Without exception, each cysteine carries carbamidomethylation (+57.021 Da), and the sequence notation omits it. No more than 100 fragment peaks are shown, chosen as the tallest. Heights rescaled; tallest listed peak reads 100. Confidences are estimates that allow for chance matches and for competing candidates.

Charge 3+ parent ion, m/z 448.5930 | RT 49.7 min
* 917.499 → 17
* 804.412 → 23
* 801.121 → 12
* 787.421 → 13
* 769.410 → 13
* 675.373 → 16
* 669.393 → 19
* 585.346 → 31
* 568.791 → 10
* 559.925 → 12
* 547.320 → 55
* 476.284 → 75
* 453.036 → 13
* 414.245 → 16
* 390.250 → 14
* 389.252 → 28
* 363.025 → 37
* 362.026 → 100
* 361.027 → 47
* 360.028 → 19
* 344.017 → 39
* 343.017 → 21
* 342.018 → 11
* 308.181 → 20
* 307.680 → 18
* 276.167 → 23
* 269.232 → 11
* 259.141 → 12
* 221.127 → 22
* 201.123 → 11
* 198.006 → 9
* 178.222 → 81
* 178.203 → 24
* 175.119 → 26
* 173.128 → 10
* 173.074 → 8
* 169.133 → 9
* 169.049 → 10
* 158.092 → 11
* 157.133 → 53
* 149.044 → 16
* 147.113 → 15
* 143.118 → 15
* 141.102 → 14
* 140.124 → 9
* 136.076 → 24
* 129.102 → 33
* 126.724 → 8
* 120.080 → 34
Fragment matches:
476.284  y4
547.320  y5
157.133  a2
389.252  y3
175.119  y1
804.412  y7
276.167  y2
669.393  b5
917.499  y8
675.373  y6
259.141  y2-NH3
158.092  y1-NH3
Candidate sequences:
1) AIK[+114.0429]IEQASLTR (confident, 99%)
Mods: a diglycine remnant of ubiquitin on K3; Monoisotopic mass: 1342.7569 Da; Bond coverage: 8 of 10; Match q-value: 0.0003; Protein match: Antiviral innate immune response effector IFIT1 (IFIT1, P09914); Protein positions: 405-415; Neutral mass: 1342.757 Da; Stretches of unproven order: A1-K3

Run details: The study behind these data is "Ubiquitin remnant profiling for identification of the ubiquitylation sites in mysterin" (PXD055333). Sampled organism(s): Homo sapiens. Sample details: strain: HEK293T; material: cells; genotype: mysterin ATPase mutant (K2426A/K2775A) overexpression; extract: K-ε-GG ubiquitin remnant peptide enrichment. enzyme=trypsin. Instrument: Orbitrap Fusion Lumos, HCD.